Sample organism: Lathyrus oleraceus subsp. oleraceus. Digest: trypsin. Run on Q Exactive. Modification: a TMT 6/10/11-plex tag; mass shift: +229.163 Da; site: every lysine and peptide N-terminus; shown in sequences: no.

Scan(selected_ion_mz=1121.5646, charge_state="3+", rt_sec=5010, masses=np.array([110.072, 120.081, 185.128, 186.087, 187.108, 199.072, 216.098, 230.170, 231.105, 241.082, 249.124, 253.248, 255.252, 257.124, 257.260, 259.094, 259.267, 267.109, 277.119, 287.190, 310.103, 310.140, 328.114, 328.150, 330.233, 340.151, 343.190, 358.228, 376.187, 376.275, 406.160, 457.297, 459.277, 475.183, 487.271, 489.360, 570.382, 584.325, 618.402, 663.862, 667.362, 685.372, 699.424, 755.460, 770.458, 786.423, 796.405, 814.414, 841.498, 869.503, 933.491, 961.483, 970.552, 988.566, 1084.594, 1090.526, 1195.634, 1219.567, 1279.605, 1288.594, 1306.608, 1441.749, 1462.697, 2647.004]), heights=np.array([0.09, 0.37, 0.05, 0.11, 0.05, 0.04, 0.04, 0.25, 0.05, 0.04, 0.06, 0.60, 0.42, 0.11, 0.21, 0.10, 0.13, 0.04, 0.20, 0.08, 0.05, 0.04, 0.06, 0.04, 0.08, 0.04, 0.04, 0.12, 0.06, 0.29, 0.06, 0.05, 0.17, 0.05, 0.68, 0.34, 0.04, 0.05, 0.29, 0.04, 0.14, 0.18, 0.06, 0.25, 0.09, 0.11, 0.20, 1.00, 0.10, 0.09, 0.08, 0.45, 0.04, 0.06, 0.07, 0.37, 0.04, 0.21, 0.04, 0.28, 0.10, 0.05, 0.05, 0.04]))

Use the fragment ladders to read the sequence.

Precursor record: m/z 1121.5646 | charge 3+ | neutral mass 3361.672 Da.

y series, C-terminal residue first, counted from water plus a proton (19.018):
y1 376.275: +357.257 = K(+229.16)
y2 489.360: +113.085 = L/I
y3 618.402: +129.042 = E
y4 755.460: +137.058 = H
y5 869.503: +114.043 = N
y6 970.552: +101.049 = T
y7 1084.594: +114.042 = N
y? 1441.749: +357.155 = residues not identified by this step
Step from the final y ion to the whole peptide (MH+): 1920.93 = residues not identified by this step

From the N-terminus, the b series, with one proton (1.007) as its origin:
b1 287.190: +286.183 = G with the terminal +229.16
b2 358.228: +71.038 = A
b3 487.271: +129.043 = E
b4 584.325: +97.054 = P
b5 685.372: +101.047 = T
b6 814.414: +129.042 = E
b7 961.483: +147.069 = F
b8 1090.526: +129.043 = E
b9 1219.567: +129.041 = E
b10 1306.608: +87.041 = S
b? 1462.697: +156.089 = a mass that would fit R, or G + V

Between the cleavages of b 1462.697 and y 1441.749, by the precursor mass: 459.24 = residues not identified by this step

What the steps support is GAEPTEFEES[156.089][459.24][357.155]NTNHELK; they leave the rest open. Each L may be isoleucine.

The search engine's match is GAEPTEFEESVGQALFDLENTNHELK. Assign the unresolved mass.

156.089 Da is VG, whose residues add up to 156.090.
459.24 Da is QALF, whose residues add up to 459.248.
357.155 Da is DLE, whose residues add up to 357.154.
Total: 3361.672 Da calculated, 3361.672 Da from the precursor.

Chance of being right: 99%
Peak identities:
mz,ion
814.41,b6
487.27,b3
961.48,b7
120.08,imm F
1090.53,b8
489.36,y2
376.28,y1
618.40,y3
1288.59,b10-H2O
230.17,whole tag
755.46,y4
1219.57,b9
796.41,b6-H2O
277.12,internal EF
685.37,b5
459.28,a3
667.36,b5-H2O
358.23,b2
786.42,a6
257.12,internal GQA
186.09,internal GQ
1306.61,b10
259.09,internal EE
869.50,y5
110.07,imm H
330.23,a2
287.19,b1
933.49,a7
1084.59,y7
406.16,internal EFE
249.12,internal EF-CO
376.19,internal LFD
187.11,internal SV
584.33,b4
185.13,internal AL
1441.75,y10
1462.70,b12
310.14,internal EPT-H2O
216.10,internal NT
970.55,y6
663.86,y9++
241.08,internal EE-H2O
267.11,internal HE
328.15,internal EPT
1195.63,y8-H2O